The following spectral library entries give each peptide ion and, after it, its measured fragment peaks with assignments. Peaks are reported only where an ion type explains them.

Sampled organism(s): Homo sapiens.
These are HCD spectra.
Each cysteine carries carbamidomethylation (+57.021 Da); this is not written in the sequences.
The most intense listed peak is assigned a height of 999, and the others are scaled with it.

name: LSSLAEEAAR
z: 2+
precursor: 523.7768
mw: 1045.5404
ms2:
- [157.133, 16, "int(LA-28)"]
- [158.092, 28, "y1-17"]
- [173.128, 417, "a2"]
- [175.119, 132, "y1"]
- [183.113, 121, "b2-18"]
- [185.129, 27, "int(LA)"]
- [201.087, 53, "int(AE)"]
- [201.123, 236, "b2"]
- [229.129, 29, "y2-17"]
- [246.156, 54, "y2"]
- [254.149, 181, "int(SLA-18)"]
- [270.144, 327, "b3-18"]
- [272.160, 28, "int(SLA)"]
- [288.155, 69, "b3"]
- [296.160, 13, "int(LAE-18)"]
- [300.167, 26, "y3-17"]
- [312.119, 20, "int(AEE-18)"]
- [314.171, 14, "int(LAE)"]
- [317.193, 183, "y3"]
- [330.130, 31, "int(AEE)"]
- [359.192, 36, "int(SSLA)"]
- [414.713, 65, "y8-18^2"]
- [428.223, 27, "y4-18"]
- [429.212, 15, "y4-17"]
- [446.235, 313, "y4"]
- [557.266, 67, "y5-18"]
- [575.277, 603, "y5"]
- [628.304, 23, "y6-18"]
- [629.293, 22, "y6-17"]
- [646.314, 999, "y6"]
- [759.398, 229, "y7"]
- [828.421, 25, "y8-18"]
- [846.430, 499, "y8"]
- [915.453, 35, "y9-18"]
- [933.462, 218, "y9"]
Confidence: very high

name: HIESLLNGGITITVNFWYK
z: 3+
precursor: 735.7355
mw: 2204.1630
ms2:
- [110.072, 96, "H immonium"]
- [120.082, 49, "F immonium"]
- [129.103, 56, "y1-18"]
- [136.077, 57, "Y immonium"]
- [147.114, 87, "y1"]
- [159.093, 50, "W immonium"]
- [172.073, 57, "int(NG)"]
- [187.146, 364, "int(IT-28)"]
- [197.130, 74, "int(IT-18)"]
- [215.141, 182, "int(IT)"]
- [223.157, 130, "a2"]
- [251.152, 177, "b2"]
- [262.121, 52, "int(NF)"]
- [310.177, 161, "y2"]
- [315.168, 53, "int(TVN)"]
- [362.184, 71, "b3-18"]
- [380.197, 84, "b3"]
- [404.224, 56, "b7^2"]
- [432.736, 210, "b8^2"]
- [448.201, 57, "int(NFW)"]
- [452.241, 58, "b9-18^2"]
- [452.736, 100, "b9-17^2"]
- [461.247, 103, "b9^2"]
- [462.238, 92, "int(TVNF)"]
- [467.228, 58, "b4"]
- [496.259, 209, "y3"]
- [559.309, 106, "b11-18^2"]
- [562.300, 155, "b5-18"]
- [568.315, 184, "b11^2"]
- [577.308, 52, "y9-18^2"]
- [580.315, 272, "b5"]
- [643.326, 160, "y4"]
- [665.405, 52, "a6"]
- [675.385, 93, "b13^2"]
- [693.401, 294, "b6"]
- [740.346, 50, "y5-17"]
- [757.371, 313, "y5"]
- [807.443, 153, "b7"]
- [846.450, 49, "b8-18"]
- [856.442, 378, "y6"]
- [864.471, 87, "b8"]
- [893.487, 58, "a9"]
- [903.482, 87, "b9-18"]
- [904.460, 199, "b9-17"]
- [921.486, 825, "b9"]
- [957.489, 999, "y7"]
- [1006.574, 88, "a10"]
- [1017.547, 60, "b10-17"]
- [1034.571, 247, "b10"]
- [1070.578, 356, "y8"]
- [1117.606, 211, "b11-18"]
- [1135.619, 80, "b11"]
- [1171.626, 512, "y9"]
Confidence: very high